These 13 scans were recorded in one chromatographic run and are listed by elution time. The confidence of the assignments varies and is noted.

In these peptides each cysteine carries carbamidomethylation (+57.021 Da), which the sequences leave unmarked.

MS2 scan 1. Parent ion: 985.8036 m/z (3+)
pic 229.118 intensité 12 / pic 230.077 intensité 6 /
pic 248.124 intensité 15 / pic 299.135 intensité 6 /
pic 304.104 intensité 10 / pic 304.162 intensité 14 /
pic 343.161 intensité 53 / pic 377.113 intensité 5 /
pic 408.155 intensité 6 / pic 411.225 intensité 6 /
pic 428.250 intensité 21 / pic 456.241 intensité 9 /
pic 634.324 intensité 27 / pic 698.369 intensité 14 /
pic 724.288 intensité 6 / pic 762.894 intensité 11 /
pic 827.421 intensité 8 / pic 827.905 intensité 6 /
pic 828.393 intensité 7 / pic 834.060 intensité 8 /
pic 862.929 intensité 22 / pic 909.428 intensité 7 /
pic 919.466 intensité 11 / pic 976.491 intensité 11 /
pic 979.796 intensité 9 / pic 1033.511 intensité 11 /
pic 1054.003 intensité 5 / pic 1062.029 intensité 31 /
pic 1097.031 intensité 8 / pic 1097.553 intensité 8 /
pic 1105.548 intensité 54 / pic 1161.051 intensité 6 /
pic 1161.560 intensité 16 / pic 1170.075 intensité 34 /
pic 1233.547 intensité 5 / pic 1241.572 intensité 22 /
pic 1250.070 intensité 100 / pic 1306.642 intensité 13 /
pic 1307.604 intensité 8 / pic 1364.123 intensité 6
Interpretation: LDNICESGNNIAEEKPQNRPEIEER with an M+1 precursor, firm, 99%
Bond coverage: 15 of 24
Assignments: 229.118 b2, 230.077 DN internal, 304.162 y2, 343.161 b3, 377.113 CES internal, 428.250 a4, 456.241 b4, 634.324 y10^2, 698.369 y11^2, 762.894 y12^2, 827.421 y13^2, 862.929 y14^2, 909.428 y23^3, 919.466 y15^2, 976.491 y16^2, 979.796 prec-17^3, 1033.511 y17^2, 1062.029 y18^2, 1097.031 y19-17^2, 1105.548 y19^2, 1161.051 y20-18^2, 1161.560 y20-17^2, 1170.075 y20^2, 1241.572 y21-17^2, 1250.070 y21^2, 1306.642 y22^2

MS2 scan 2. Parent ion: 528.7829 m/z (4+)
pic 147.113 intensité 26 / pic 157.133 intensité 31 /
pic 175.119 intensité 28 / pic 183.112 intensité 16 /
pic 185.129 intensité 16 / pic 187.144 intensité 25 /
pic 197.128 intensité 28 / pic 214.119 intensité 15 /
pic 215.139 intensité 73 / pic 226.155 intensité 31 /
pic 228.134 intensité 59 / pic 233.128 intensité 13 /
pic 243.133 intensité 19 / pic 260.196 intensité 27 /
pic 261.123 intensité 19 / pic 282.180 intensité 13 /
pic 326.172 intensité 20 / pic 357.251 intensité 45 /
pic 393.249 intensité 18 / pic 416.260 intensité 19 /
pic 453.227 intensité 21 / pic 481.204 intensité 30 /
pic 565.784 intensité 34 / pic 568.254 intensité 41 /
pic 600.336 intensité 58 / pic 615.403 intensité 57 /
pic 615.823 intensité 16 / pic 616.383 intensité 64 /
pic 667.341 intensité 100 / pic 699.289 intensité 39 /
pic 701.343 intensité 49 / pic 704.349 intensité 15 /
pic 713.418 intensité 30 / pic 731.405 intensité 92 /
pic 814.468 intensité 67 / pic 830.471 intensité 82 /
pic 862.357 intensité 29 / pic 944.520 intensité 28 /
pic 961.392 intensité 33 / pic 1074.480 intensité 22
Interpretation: KLLPYYPYRDDGEQILK with an M+1 precursor, speculative, 35%
Assignments: 147.113 y1, 187.144 y3^2, 260.196 y2, 667.341 y11^2, 704.349 b11-17^2

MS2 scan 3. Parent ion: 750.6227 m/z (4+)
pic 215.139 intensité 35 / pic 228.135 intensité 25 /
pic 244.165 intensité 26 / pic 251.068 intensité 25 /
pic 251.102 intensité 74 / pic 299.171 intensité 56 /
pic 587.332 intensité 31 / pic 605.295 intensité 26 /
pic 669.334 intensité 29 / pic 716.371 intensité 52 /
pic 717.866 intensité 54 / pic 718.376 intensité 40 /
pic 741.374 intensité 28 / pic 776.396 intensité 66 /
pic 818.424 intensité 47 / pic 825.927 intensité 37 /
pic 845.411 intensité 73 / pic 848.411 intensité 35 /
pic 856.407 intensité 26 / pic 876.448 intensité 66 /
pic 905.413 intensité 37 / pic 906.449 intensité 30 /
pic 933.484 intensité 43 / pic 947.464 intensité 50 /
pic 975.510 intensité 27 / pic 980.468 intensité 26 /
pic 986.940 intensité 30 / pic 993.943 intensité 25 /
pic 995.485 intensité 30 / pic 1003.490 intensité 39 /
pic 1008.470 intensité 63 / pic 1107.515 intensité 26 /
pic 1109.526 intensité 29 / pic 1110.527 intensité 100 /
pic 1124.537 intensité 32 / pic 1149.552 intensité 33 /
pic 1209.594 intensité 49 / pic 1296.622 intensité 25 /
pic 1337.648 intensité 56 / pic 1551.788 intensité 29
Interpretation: AQVFSTAADNQNTVTIQVYEGERPMTK with an M+1 precursor, good, 85%
Bond coverage: 11 of 26
Assignments: 215.139 TI internal, 228.135 QV internal, 299.171 b3, 605.295 y10^2, 669.334 y11^2, 776.396 b8, 818.424 y7, 825.927 y14^2, 876.448 y15^2, 933.484 y16^2, 947.464 y8, 1110.527 y9, 1209.594 y10, 1337.648 y11, 1551.788 y13

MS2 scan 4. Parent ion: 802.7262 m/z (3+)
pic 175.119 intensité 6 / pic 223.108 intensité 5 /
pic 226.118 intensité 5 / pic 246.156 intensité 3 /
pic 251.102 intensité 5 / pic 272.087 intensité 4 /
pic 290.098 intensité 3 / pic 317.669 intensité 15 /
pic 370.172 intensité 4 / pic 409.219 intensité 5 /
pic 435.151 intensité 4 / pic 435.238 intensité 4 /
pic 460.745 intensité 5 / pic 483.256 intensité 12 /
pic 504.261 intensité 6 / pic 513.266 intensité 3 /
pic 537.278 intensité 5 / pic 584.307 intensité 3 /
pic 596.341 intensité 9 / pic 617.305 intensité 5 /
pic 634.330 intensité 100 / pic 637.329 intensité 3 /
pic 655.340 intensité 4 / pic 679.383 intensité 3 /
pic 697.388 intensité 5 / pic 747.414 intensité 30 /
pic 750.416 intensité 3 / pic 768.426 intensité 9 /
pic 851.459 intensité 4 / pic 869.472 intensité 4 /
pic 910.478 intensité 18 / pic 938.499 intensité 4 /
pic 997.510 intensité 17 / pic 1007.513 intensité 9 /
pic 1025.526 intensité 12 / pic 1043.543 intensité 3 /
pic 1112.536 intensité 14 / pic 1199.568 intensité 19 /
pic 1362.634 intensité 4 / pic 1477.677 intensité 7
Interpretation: IPNSAITATSSYSDSYLPQYAR with an M+1 precursor, firm, 99%
Bond coverage: 16 of 21
Assignments: 175.119 y1, 223.108 SY-28 internal, 226.118 PQ internal, 246.156 y2, 251.102 SY internal, 272.087 SDS-18 internal, 290.098 SDS internal, 317.669 y5^2, 370.172 PNSA internal, 409.219 y3, 483.256 b5, 537.278 y4, 584.307 PNSAIT internal, 596.341 b6, 617.305 y5-17, 634.330 y5, 679.383 b7-18, 697.388 b7, 747.414 y6, 750.416 b8-18, 768.426 b8, 851.459 b9-18, 869.472 b9, 910.478 y7, 938.499 b10-18, 997.510 y8, 1025.526 b11-18, 1043.543 b11, 1112.536 y9, 1199.568 y10, 1362.634 y11, 1477.677 b15-18

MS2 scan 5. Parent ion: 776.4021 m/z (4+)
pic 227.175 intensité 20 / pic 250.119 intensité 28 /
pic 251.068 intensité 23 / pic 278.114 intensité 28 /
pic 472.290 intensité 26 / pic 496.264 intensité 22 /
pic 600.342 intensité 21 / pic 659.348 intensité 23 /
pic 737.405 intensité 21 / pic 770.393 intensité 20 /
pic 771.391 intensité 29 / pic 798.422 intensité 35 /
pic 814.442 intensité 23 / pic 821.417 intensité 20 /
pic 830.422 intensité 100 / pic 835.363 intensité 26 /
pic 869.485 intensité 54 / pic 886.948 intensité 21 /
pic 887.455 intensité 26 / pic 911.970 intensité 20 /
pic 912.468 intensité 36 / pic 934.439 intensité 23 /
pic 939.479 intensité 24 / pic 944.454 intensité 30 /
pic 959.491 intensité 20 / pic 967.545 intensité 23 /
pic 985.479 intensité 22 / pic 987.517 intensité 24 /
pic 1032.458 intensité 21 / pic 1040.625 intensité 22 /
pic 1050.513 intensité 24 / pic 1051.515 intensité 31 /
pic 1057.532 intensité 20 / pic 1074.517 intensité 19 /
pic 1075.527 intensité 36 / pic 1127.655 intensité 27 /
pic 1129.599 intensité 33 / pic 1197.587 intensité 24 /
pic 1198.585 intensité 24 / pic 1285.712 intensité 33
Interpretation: unassigned

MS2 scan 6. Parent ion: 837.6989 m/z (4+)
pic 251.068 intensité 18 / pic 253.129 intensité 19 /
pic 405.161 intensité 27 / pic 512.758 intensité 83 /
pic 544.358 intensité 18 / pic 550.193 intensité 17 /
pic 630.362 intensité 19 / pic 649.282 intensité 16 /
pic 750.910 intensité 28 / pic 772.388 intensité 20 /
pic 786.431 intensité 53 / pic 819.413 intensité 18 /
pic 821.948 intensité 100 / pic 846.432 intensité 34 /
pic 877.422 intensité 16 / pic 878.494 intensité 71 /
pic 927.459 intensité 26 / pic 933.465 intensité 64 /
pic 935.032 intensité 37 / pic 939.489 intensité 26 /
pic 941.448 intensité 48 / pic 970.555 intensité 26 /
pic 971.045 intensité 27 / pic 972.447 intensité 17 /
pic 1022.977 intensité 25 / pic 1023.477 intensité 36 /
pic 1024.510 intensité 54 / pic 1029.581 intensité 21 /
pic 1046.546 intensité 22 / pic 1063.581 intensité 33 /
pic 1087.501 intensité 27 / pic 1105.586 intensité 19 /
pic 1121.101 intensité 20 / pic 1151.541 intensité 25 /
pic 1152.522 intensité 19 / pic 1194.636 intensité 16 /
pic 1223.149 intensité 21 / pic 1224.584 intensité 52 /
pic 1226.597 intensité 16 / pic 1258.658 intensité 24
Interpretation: VLSSVLTEAGFDGEALIAATQDQQIKDQLRK with an M+3 precursor, good, 90%
Bond coverage: 12 of 30
Assignments: 544.358 y4, 750.910 y12^2, 786.431 y13^2, 821.948 y14^2, 878.494 y15^2, 935.032 y16^2, 970.555 y17^2, 1063.581 y19^2, 1121.101 y20^2, 1194.636 y21^2, 1223.149 y22^2, 1258.658 y23^2

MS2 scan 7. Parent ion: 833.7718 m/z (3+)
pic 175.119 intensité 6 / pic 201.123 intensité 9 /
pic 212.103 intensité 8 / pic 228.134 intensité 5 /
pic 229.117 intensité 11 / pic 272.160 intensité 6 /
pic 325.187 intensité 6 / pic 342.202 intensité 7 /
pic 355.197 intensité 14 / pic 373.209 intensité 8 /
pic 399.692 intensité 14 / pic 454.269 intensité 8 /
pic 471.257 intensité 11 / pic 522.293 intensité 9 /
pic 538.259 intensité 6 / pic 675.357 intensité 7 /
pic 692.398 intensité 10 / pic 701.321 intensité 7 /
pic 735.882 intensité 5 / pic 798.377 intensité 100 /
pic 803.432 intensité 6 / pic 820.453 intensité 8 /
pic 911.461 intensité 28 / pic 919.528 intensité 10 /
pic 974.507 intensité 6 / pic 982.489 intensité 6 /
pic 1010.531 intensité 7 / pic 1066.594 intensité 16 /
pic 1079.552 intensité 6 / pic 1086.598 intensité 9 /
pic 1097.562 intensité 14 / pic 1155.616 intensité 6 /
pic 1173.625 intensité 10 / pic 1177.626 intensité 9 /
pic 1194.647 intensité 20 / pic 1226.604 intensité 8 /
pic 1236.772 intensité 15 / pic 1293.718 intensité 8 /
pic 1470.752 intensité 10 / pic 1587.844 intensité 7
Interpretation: IDLFVNRLDSVESVIPYEYAR with an M+1 precursor, firm, 99%
Bond coverage: 12 of 20
Assignments: 175.119 y1, 201.123 a2, 229.117 b2, 342.202 b3, 399.692 y6^2, 471.257 b4-18, 538.259 y4, 701.321 y5, 735.882 b13-18^2, 798.377 y6, 911.461 y7, 1010.531 y8, 1079.552 y9-18, 1086.598 b9, 1097.562 y9, 1155.616 b10-18, 1173.625 b10, 1226.604 y10, 1470.752 b13-18, 1587.844 b14

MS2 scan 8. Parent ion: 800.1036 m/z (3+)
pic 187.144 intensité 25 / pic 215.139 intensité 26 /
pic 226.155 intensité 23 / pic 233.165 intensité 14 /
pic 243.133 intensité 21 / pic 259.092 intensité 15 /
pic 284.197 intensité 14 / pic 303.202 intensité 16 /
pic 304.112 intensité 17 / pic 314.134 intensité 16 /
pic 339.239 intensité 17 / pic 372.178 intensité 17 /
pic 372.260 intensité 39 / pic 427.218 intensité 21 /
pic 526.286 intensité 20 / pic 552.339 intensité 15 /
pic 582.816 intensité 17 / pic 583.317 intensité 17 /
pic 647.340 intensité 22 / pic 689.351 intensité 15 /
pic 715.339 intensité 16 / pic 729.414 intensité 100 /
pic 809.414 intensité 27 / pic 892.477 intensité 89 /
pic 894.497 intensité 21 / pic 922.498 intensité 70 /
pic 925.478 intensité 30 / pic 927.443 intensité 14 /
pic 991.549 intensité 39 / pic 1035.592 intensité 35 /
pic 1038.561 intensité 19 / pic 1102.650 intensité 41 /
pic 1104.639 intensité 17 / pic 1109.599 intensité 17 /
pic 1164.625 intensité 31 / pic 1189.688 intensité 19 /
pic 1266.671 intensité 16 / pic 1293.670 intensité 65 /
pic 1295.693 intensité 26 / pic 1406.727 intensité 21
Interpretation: TLTAVHDAILEELVYPSEIVGK with an M+1 precursor, good, 90%
Bond coverage: 10 of 21
Assignments: 187.144 a2, 215.139 b2, 243.133 LE internal, 259.092 EE internal, 303.202 y3, 314.134 PSE internal, 372.178 LEE internal, 427.218 PSEI internal, 526.286 PSEIV internal, 582.816 b11^2, 583.317 b11^2 iso1, 647.340 b12^2, 729.414 y7, 809.414 b8, 892.477 y8, 922.498 b9, 991.549 y9, 1035.592 b10, 1104.639 y10, 1164.625 b11, 1293.670 b12

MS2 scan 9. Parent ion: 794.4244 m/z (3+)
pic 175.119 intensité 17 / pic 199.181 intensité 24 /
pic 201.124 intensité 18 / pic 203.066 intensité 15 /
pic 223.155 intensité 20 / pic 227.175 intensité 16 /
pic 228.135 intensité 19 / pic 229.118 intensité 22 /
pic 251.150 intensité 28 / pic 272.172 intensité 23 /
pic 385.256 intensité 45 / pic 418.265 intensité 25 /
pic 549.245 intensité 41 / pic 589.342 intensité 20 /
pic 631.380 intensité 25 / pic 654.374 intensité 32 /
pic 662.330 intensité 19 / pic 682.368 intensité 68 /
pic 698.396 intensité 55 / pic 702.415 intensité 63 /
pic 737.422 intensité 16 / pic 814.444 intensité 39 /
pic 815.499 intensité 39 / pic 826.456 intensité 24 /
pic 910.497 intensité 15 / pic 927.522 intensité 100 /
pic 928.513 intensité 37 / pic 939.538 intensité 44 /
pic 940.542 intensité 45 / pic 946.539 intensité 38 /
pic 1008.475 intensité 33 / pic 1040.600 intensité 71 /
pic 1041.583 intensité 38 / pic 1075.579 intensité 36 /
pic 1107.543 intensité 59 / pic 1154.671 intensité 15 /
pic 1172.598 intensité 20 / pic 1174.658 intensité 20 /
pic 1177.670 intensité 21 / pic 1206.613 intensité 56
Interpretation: VTFEELVKEMVQEDIALMKK with an M+1 precursor, tentative, 45%
Assignments: 201.124 b2, 928.513 b8-18, 946.539 b8, 1075.579 b9, 1174.658 y10, 1206.613 b10

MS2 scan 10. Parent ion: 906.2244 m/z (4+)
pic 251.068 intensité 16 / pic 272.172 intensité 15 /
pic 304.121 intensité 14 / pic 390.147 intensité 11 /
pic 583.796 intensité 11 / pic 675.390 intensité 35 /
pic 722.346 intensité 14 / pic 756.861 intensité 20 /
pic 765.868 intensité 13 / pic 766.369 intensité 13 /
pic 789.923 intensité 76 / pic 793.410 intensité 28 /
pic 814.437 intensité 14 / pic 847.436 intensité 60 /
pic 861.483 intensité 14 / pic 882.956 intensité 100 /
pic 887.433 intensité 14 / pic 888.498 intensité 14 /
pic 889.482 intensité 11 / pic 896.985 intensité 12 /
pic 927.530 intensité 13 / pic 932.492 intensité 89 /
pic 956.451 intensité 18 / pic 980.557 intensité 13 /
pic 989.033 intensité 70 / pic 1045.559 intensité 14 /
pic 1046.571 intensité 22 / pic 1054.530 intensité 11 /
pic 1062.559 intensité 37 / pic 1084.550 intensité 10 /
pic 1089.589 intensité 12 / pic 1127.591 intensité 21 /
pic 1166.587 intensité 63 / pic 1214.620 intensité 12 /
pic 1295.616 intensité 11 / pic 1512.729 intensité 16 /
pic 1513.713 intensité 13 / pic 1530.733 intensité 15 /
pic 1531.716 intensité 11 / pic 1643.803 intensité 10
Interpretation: LLFNLEHIM(ox)SNDSIIVADGGDFVGSAAYILRPR with an M+2 precursor, good, 90%
Bond coverage: 12 of 32
Assignments: 272.172 y2, 675.390 y12^2, 722.346 b12^2, 756.861 b13-18^2, 765.868 b13^2, 766.369 b13^2 iso1, 789.923 y15^2, 847.436 y16^2, 882.956 y17^2, 932.492 y18^2, 980.557 b8, 989.033 y19^2, 1127.591 b9, 1214.620 b10, 1512.729 b13-18, 1513.713 b13-17, 1530.733 b13, 1643.803 b14

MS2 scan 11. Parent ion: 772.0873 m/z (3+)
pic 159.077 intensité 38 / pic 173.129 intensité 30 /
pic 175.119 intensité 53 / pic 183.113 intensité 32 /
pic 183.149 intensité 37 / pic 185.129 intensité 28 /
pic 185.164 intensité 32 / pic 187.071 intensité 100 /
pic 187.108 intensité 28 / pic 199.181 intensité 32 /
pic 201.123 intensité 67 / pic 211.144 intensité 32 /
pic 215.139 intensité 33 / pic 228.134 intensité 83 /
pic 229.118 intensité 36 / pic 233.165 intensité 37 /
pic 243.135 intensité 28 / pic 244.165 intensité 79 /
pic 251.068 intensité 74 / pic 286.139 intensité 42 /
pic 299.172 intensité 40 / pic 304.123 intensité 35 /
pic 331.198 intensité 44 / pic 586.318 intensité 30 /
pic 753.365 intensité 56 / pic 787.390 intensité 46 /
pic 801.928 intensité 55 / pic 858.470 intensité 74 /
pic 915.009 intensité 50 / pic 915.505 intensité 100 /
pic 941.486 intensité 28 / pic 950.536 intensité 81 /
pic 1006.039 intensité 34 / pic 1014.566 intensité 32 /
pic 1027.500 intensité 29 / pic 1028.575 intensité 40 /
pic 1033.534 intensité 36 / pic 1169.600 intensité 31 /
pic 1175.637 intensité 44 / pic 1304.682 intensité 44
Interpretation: GEVQALLNAIEFLKENNVSPK with an M+1 precursor, firm, 99%
Bond coverage: 13 of 20
Assignments: 159.077 a2, 185.129 AL internal, 187.071 b2, 187.108 VS internal, 201.123 EV-28 internal, 215.139 IE-28 internal, 228.134 VQ internal, 229.118 EV internal, 243.135 IE internal, 244.165 y2, 286.139 b3, 299.172 VQA internal, 331.198 y3, 787.390 y7, 801.928 y14^2, 858.470 y15^2, 915.009 y16^2, 915.505 y8, 950.536 y17^2, 1006.039 y18-17^2, 1014.566 y18^2, 1028.575 y9, 1175.637 y10, 1304.682 y11

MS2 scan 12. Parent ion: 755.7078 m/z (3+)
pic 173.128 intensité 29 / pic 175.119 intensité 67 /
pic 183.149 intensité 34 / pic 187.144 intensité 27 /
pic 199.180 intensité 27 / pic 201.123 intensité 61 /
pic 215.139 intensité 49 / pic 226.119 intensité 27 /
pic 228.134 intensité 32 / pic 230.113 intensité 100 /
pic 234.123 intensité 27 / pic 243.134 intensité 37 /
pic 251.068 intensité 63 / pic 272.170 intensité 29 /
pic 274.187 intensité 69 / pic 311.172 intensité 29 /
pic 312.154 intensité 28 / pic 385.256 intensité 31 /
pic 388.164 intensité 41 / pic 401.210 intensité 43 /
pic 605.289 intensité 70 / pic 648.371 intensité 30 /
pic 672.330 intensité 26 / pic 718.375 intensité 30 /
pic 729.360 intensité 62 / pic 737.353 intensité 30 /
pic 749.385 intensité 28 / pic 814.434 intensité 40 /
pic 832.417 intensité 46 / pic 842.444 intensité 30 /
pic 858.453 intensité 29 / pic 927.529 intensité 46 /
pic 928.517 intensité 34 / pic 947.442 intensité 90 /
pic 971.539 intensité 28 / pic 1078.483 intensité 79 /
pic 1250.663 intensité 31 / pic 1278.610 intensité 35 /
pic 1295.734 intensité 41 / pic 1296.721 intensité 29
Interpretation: VCQVLELQSLM(ox)DNLSEDVR with an M+1 precursor, firm, 98%
Bond coverage: 9 of 18
Assignments: 175.119 y1, 274.187 y2, 388.164 b3, 605.289 y5, 718.375 y6, 729.360 b6, 832.417 y7, 842.444 b7, 947.442 y8

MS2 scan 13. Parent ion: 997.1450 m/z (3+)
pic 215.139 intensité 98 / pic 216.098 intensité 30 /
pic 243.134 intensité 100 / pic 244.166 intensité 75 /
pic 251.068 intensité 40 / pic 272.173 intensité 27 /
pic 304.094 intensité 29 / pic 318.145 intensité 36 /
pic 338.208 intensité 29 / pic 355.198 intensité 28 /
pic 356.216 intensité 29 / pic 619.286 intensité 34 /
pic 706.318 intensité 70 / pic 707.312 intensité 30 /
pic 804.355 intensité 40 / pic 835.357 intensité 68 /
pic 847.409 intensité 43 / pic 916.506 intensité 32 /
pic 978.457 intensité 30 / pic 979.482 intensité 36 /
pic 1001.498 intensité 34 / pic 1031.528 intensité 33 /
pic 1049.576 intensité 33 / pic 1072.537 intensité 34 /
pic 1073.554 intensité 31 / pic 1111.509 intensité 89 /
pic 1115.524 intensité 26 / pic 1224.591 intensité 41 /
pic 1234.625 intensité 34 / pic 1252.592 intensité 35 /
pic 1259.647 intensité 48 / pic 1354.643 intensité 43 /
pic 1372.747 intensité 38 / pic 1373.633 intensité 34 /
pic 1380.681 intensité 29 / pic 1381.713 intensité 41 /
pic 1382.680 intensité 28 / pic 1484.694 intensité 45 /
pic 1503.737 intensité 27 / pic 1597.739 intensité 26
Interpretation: ELLETATYETHTLMEILYESSCQPK with an M+3 precursor, good, 90%
Bond coverage: 8 of 24
Assignments: 215.139 a2, 243.134 b2, 244.166 y2, 338.208 b3-18, 355.198 y3-17, 356.216 b3, 619.286 y5, 706.318 y6, 835.357 y7, 1111.509 y9, 1224.591 y10

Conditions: The sample was sourced from Pocillopora acuta. The study asks which coral proteins change at the onset of metamorphosis, from swimming planula to the metamorphosis-committed settler (stage 4). Pools of larvae from distinct brooding Pocillopora acuta parent colonies were sampled at both stages to consider maternal carry-over effects. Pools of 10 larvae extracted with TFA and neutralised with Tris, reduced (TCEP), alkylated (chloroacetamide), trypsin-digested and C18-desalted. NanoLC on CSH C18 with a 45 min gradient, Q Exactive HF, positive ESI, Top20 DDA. Sample conditions: material: whole larvae (pool of 10); time: planula larva. Digestion was done with trypsin. Instrument: Q Exactive HF, HCD.